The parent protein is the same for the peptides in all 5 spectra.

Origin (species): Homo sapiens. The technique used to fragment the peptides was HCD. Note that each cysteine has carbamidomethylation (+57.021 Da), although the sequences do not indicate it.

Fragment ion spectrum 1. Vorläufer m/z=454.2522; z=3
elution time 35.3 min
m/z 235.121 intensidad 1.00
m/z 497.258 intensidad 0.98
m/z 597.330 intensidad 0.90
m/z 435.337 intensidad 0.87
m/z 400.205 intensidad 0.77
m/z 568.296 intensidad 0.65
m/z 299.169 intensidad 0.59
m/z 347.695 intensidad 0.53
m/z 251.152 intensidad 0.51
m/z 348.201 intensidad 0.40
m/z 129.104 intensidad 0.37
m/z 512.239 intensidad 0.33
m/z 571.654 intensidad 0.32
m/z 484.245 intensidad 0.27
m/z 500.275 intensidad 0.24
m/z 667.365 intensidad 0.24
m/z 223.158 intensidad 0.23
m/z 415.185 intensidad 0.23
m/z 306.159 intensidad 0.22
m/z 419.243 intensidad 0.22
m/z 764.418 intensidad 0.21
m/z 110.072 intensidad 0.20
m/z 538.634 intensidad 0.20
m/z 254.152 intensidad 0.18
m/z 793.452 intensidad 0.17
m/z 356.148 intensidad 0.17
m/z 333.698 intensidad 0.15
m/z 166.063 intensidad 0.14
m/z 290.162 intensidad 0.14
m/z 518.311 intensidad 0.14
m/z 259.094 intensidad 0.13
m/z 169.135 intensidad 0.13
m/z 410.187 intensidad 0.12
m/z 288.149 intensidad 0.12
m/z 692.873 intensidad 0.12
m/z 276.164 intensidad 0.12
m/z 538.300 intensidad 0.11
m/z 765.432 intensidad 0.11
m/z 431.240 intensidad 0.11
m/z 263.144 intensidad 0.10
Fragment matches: 263.144 -> y2 +LM, 400.205 -> y3 +H, 497.258 -> y4 +P, 568.296 -> y5 +A, 667.365 -> y6 +V, 764.418 -> y7 +P, 431.240 -> y8^2 +P, 500.275 -> b4, 597.330 -> b5 +P, 299.169 -> b5^2, 347.695 -> b6^2 +P, 793.452 -> b7 +V, 290.162 -> b5-H2O^2, 223.158 -> internal HL-CO, 235.121 -> internal PH, 251.152 -> internal HL, 259.094 -> internal EE, 306.159 -> internal APH, 356.148 -> internal EEP, 419.243 -> internal APHL, 484.245 -> internal KEEP, 110.072 -> imm H
First choice: IKEEPPVAPHLM (high, 98%)

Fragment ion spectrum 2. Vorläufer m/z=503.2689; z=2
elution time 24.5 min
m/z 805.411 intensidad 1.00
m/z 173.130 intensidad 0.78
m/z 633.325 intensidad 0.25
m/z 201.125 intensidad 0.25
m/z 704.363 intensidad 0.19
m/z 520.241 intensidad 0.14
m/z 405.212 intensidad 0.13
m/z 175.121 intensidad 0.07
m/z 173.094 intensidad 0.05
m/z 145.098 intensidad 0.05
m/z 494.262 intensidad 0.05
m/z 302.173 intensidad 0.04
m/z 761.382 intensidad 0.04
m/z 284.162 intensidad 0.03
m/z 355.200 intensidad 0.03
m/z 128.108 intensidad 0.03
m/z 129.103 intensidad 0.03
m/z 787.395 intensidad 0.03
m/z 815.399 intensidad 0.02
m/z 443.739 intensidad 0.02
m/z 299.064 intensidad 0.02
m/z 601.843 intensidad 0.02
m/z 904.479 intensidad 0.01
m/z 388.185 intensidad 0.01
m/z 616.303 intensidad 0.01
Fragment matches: 175.121 -> y1 +R, 405.212 -> y3 +TE, 520.241 -> y4 +D, 633.325 -> y5 +L, 704.363 -> y6 +A, 805.411 -> y7 +T, 904.479 -> y8 +V, 201.125 -> b2 +TV, 302.173 -> b3 +T, 388.185 -> y3-NH3, 616.303 -> y5-NH3, 787.395 -> y7-H2O, 443.739 -> y8-H2O^2, 284.162 -> b3-H2O, 355.200 -> b4-H2O, 173.130 -> a2, 494.262 -> parent-H2O^2, 145.098 -> internal TA-CO, 173.094 -> internal TA
First choice: TVTALDTER (high, 99%)

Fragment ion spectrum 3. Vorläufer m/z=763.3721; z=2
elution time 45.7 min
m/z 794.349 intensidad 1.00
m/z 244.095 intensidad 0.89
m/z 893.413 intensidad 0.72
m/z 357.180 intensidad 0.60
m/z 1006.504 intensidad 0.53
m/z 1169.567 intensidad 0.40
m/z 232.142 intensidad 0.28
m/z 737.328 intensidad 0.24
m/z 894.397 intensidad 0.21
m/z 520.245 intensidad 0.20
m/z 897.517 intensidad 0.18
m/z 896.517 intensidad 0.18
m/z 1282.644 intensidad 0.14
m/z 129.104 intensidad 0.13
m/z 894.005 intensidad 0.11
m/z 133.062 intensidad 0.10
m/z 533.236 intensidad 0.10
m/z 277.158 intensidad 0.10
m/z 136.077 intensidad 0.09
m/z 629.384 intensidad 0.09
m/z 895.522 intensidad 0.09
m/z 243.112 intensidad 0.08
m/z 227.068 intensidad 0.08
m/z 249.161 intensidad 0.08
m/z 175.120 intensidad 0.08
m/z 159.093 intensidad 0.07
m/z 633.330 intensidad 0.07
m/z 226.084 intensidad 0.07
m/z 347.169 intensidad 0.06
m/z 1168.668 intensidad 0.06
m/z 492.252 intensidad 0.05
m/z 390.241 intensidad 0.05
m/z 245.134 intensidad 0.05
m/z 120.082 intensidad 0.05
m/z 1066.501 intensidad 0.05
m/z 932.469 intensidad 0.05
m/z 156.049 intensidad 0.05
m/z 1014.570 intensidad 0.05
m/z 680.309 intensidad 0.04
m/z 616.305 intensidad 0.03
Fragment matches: 175.120 -> y1 +R, 232.142 -> y2 +G, 347.169 -> y3 +D, 533.236 -> y5 +GE, 680.309 -> y6 +F, 737.328 -> y7 +G, 794.349 -> y8 +G, 893.413 -> y9 +V, 1006.504 -> y10 +L, 1169.567 -> y11 +Y, 1282.644 -> y12 +L, 244.095 -> b2 +DQ, 357.180 -> b3 +L, 520.245 -> b4 +Y, 633.330 -> b5 +L, 226.084 -> b2-H2O, 227.068 -> b2-NH3, 616.305 -> b5-NH3, 492.252 -> a4, 249.161 -> internal LY-CO, 277.158 -> internal LY, 390.241 -> internal LYL, 120.082 -> imm F, 136.077 -> imm Y
First choice: DQLYLVGGFGEDGR (high, 99%)

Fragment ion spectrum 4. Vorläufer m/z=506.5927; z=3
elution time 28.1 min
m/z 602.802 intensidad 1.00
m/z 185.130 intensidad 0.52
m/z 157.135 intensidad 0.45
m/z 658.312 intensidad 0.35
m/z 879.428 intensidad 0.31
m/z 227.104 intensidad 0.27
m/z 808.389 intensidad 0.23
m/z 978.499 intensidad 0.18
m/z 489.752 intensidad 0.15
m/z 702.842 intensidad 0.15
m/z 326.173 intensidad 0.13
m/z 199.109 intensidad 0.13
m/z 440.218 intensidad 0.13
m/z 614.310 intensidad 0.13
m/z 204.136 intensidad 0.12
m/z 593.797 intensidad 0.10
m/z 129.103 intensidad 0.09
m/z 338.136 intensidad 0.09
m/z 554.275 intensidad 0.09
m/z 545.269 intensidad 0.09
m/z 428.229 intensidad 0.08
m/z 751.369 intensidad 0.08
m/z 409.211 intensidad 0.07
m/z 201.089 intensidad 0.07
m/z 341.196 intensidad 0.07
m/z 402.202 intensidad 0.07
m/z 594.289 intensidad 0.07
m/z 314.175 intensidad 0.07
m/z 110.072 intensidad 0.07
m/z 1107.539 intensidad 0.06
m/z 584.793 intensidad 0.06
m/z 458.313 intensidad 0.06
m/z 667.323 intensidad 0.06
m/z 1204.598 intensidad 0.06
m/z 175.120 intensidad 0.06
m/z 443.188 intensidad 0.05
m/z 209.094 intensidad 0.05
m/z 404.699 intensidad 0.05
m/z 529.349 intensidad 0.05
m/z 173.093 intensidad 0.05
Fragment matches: 204.136 -> y2 +GK, 341.196 -> y3 +H, 428.229 -> y4 +S, 614.310 -> y5 +W, 751.369 -> y6 +H, 808.389 -> y7 +G, 404.699 -> y7^2, 879.428 -> y8 +A, 440.218 -> y8^2, 978.499 -> y9 +V, 489.752 -> y9^2, 1107.539 -> y10 +E, 554.275 -> y10^2, 1204.598 -> y11 +P, 602.802 -> y11^2, 402.202 -> y11^3, 667.323 -> y12^2 +E, 702.842 -> y13^2 +A, 185.130 -> b2 +LA, 314.175 -> b3 +E, 129.103 -> y1-H2O, 545.269 -> y10-H2O^2, 593.797 -> y11-H2O^2, 594.289 -> y11-NH3^2, 658.312 -> y12-H2O^2, 157.135 -> a2, 173.093 -> internal AE-CO, 199.109 -> internal EP-CO, 201.089 -> internal AE, 209.094 -> internal EP-H2O, 227.104 -> internal EP, 326.173 -> internal PEV, 110.072 -> imm H
First choice: LAEPEVAGHWSHGK (high, 99%)

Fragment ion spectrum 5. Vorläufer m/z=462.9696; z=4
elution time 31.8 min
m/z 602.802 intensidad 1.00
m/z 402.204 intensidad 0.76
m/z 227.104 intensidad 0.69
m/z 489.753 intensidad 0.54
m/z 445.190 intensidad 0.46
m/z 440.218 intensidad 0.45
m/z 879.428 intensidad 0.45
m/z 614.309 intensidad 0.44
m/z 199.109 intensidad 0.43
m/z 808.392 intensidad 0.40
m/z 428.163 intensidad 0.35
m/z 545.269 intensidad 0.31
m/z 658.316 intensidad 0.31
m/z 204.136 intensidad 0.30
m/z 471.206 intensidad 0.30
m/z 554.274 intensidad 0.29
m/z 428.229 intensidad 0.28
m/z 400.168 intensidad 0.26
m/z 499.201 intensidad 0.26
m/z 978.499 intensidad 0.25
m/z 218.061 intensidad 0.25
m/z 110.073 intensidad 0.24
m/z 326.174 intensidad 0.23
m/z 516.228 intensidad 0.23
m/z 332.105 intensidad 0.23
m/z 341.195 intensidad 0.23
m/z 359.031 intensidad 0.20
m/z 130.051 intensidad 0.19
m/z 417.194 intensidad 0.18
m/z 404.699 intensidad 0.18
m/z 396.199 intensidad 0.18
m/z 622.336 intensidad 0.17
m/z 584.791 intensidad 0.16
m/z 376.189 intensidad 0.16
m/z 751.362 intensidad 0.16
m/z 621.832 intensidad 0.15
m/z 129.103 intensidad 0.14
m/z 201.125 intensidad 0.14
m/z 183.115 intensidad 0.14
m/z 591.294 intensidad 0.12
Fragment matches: 204.136 -> y2 +GK, 341.195 -> y3 +H, 428.229 -> y4 +S, 614.309 -> y5 +W, 751.362 -> y6 +H, 376.189 -> y6^2, 808.392 -> y7 +G, 404.699 -> y7^2, 879.428 -> y8 +A, 440.218 -> y8^2, 978.499 -> y9 +V, 489.753 -> y9^2, 554.274 -> y10^2 +E, 602.802 -> y11^2 +P, 402.204 -> y11^3, 218.061 -> b2 +GC, 332.105 -> b3 +N, 445.190 -> b4 +L, 516.228 -> b5 +A, 129.103 -> y1-H2O, 545.269 -> y10-H2O^2, 658.316 -> y12-H2O^2, 428.163 -> b4-NH3, 499.201 -> b5-NH3, 417.194 -> a4, 199.109 -> internal EP-CO, 227.104 -> internal EP, 326.174 -> internal PEV, 591.294 -> internal PEVAGH, 110.073 -> imm H
First choice: GCNLAEPEVAGHWSHGK (high, 99%)

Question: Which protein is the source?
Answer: Kelch domain-containing protein 9 (KLHDC9, Q8NEP7).

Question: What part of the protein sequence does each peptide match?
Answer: TVTALDTER (106-114), GCNLAEPEVAGHWSHGK (211-227), LAEPEVAGHWSHGK (214-227), IKEEPPVAPHLM (228-239), DQLYLVGGFGEDGR (324-337).

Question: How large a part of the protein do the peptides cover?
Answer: The sequence coverage is 52 of 349 residues, equal to 15%.